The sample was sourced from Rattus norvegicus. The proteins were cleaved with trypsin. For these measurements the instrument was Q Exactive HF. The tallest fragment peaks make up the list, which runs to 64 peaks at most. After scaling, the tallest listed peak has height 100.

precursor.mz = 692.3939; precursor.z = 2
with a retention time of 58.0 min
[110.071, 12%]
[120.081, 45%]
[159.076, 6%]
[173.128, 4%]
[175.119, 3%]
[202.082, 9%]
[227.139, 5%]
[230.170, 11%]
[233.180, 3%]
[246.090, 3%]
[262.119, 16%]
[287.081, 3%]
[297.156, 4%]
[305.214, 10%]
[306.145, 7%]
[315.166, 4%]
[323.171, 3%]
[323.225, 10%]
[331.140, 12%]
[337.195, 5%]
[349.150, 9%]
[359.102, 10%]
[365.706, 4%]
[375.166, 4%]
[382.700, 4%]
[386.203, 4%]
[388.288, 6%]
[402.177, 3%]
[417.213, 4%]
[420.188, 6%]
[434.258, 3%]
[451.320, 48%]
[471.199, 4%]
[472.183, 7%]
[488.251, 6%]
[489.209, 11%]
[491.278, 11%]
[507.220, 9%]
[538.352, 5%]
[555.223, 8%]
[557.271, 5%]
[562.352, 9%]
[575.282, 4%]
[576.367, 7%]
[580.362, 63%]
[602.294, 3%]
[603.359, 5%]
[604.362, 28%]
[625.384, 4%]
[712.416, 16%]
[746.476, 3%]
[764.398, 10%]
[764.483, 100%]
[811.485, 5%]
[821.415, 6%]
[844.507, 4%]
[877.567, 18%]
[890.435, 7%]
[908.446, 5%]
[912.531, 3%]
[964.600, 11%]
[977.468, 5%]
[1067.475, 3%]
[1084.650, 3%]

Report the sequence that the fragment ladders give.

In neutral form, the 2+ precursor at m/z 692.3939 has a mass of 1382.773 Da.

y ladder, read from the C-terminal end, beginning with water plus a proton (19.018):
y1 451.320: +432.302 = K(+304.21)
y2 580.362: +129.042 = E
y4 764.483: +184.121 = a mass that would fit A + L/I
y5 877.567: +113.084 = L/I
y6 964.600: +87.033 = S
The whole peptide (MH+) lies 419.18 above the last y ion, matching a gap of unknown composition

b ladder, read from the N-terminal end, beginning with a proton (1.007):
b2 159.076: +158.069 = a mass that would fit A + S, or G + T
b3 306.145: +147.069 = F
b4 420.188: +114.043 = N
b5 507.220: +87.032 = S

So far the sequence reads [gap 158.069]FNSL[gap 184.121]EK(tmtpro), with masses in place of the unread parts. Leu and Ile weigh the same, so both are written L.

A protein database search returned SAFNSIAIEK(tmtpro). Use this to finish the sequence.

- SA: calculated 158.069, observed 158.069
- AI: calculated 184.121, observed 184.121
Whole peptide: calculated 1382.773 Da, measured 1382.773.

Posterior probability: 0.99
Fragment annotation:
y4 764.48
y2 580.36
y1 451.32
imm(F) 120.08
y5 877.57
int. FN 262.12
int. FNS-H2O 331.14
y6 964.60
b5-H2O 489.21
whole tag 305.21
int. FNS 349.15
y2-H2O 562.35
b5 507.22
int. NS 202.08
b3 306.15
b4 420.19
b2 159.08
int. NSI-H2O 297.16
int. NSI 315.17
int. NSIA 386.20
b4-H2O 402.18
b6-H2O 602.29
y4-H2O 746.48